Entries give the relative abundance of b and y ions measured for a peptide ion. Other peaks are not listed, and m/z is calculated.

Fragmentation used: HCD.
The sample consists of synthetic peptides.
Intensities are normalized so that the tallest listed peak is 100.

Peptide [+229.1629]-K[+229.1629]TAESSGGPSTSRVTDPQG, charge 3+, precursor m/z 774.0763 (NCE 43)
204.098	17	y2
294.218	25	b1^2
301.151	45	y3
344.742	28	b2^2
380.260	41	b3^2
444.781	88	b4^2
488.297	45	b5^2
531.813	38	b6^2
560.324	49	b7^2
587.428	20	b1
588.835	100	b8^2
637.361	9	b9^2
680.877	29	b10^2
688.476	7	b2
731.401	10	b11^2
759.513	9	b3
774.917	9	b12^2
852.968	6	b13^2
888.555	9	b4
975.588	10	b5
1010.539	29	b16^2
1119.641	7	b7
1144.559	9	y11
1176.662	17	b8
1258.602	7	y13

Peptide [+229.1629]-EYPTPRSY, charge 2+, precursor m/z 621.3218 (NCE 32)
182.081	7	y1
269.113	9	y2
359.213	46	b1
425.214	2	y3
487.269	22	b6^2
522.276	53	b2
530.785	9	b7^2
619.329	8	b3
623.315	3	y5
720.377	100	b4
817.429	2	b5
883.431	44	y7

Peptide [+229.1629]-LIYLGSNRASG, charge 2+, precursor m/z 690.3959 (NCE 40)
163.071	10	y2
234.108	3	y3
343.254	100	b1
456.338	70	b2
504.252	6	y5
573.845	14	b8^2
591.284	7	y6
619.402	70	b3
648.306	29	y7
652.880	2	b10^2
732.486	34	b4
761.390	23	y8
789.507	25	b5
876.539	13	b6
924.453	33	y9
990.582	8	b7
1037.537	41	y10

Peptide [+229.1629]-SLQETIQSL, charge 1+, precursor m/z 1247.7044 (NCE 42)
132.102	2	y1
317.202	100	b1
430.286	57	b2
558.345	64	b3
687.387	58	b4
788.435	18	b5
901.519	2	b6

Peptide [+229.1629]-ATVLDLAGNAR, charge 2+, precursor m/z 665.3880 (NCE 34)
175.119	25	y1
246.156	6	y2
301.207	34	b1
360.199	2	y3
402.255	24	b2
417.220	6	y4
488.258	7	y5
501.323	23	b3
601.342	100	y6
614.407	15	b4
716.369	10	y7
729.434	86	b5
829.453	13	y8
842.518	15	b6
913.556	10	b7
928.521	9	y9
970.577	4	b8
1029.569	15	y10
1084.620	5	b9
1155.657	5	b10

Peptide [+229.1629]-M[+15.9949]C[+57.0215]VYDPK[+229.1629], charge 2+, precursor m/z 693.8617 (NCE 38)
376.276	6	y1
377.206	3	b1
473.328	100	y2
537.236	1	b2
588.355	2	y3
751.419	2	y4
914.395	3	b5

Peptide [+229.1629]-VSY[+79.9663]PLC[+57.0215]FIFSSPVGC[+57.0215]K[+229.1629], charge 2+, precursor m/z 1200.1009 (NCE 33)
329.239	81	b1
376.276	37	y1
416.271	34	b2
536.306	16	y2
593.328	69	y3
659.300	56	b3
692.396	5	y4
789.449	100	y5
869.437	22	b5
870.954	4	y13^2
876.481	44	y6
963.513	43	y7
1029.468	15	b6
1110.582	59	y8
1176.536	18	b7
1223.666	19	y9
1289.620	26	b8
1370.734	14	y10
1436.689	17	b9
1530.765	12	y11
1740.901	25	y13